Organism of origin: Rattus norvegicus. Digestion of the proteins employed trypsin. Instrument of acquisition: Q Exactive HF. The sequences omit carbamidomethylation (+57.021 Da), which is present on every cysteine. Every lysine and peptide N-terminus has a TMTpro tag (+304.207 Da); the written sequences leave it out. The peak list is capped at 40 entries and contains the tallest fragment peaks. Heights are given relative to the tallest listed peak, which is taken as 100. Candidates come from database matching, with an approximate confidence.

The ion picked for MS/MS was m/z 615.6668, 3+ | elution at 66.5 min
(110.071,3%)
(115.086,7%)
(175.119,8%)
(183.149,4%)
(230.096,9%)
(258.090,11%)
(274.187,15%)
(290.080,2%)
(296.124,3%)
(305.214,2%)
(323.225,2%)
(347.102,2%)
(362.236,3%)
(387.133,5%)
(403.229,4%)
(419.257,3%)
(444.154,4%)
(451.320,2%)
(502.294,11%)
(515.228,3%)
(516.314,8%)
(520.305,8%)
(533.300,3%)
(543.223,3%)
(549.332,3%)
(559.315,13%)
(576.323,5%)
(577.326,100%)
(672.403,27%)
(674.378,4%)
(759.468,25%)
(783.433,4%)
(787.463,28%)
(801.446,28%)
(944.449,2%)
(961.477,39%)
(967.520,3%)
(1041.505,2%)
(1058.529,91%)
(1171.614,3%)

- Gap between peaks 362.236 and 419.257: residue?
  For a gap of 57.021, the match is glycine (G), with residue mass 57.021.

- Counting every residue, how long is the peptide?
  Peptide length = 15 residues.

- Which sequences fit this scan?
  GGTGPLPCEGVLEVR [99%]

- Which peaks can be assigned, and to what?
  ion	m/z
y1	175.119
internal PC-28	230.096
internal PC	258.090
y2	274.187
internal CE	290.080
intact tag	305.214
internal CEG	347.102
b1	362.236
internal PCE	387.133
y3	403.229
b2	419.257
internal PCEG	444.154
b3-18	502.294
y4	516.314
b3	520.305
internal PCEGV	543.223
a4	549.332
b4-18	559.315
b4	577.326
y6	672.403
b5	674.378
a6	759.468
y7-18	783.433
b6	787.463
y7	801.446
y8-17	944.449
y8	961.477
y9-17	1041.505
y9	1058.529
y10	1171.614

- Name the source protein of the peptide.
  RalA-binding protein 1 (Ralbp1, Q62796), residues 614 to 628.

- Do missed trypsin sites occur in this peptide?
  None present.